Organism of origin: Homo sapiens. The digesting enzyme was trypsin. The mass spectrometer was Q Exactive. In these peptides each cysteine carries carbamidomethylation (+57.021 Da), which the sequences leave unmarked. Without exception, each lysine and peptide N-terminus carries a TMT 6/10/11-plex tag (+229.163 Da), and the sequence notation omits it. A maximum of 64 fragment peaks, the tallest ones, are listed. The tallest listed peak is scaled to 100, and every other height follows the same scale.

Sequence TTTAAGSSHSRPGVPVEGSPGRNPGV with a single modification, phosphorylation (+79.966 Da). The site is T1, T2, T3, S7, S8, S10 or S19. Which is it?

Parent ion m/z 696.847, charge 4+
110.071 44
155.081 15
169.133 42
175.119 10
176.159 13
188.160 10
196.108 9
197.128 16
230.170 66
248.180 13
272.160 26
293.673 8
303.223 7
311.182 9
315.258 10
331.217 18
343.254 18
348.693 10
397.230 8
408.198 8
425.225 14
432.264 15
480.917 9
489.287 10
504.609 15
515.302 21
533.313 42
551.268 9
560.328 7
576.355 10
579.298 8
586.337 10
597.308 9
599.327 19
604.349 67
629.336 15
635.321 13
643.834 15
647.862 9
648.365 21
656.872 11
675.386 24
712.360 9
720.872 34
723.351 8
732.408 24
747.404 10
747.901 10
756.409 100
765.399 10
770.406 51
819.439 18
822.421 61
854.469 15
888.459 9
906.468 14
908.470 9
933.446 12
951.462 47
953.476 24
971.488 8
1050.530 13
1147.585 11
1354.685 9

Checked against b11++ at 643.834, b13++ at 720.872 and b14++ at 770.406: S19 fits, no fit for S10. A modification at S19 accounts for b11++ at 643.834, b13++ at 720.872 and b14++ at 770.406, whereas one at S8 does not. Localization to S19 is in line with b13++ at 720.872, b14++ at 770.406 and b7 at 819.439; localization to S7 is not. Site: S19. Peptide: TTTAAGSSHSRPGVPVEGS(+79.97)PGRNPGV.

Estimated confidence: almost certain, 99%
Peak annotations:
b4 604.349
intact tag 230.170
y9-H3PO4 822.421
b14++ 770.406
y10-H3PO4 951.462
immonium H 110.071
b3 533.313
int(VP-CO) 169.133
b13++ 720.872
y3 272.160
b6 732.408
b5 675.386
b3-H2O 515.302
y6 599.327
b1 331.217
b7 819.439
int(VP) 197.128
int(PG) 155.081
b2 432.264
b11++ 643.834
int(PGRN) 425.225
b8 906.468
b11-NH3++ 635.321
y11-H3PO4 1050.530
y12-H3PO4 1147.585
y8-H3PO4 765.399
a4 576.355
b4-H2O 586.337
y7++ 348.693
int(RPG) 311.182
b13+++ 480.917
b13-NH3++ 712.360
b8-H2O 888.459
int(PGRNPG) 579.298
a1 303.223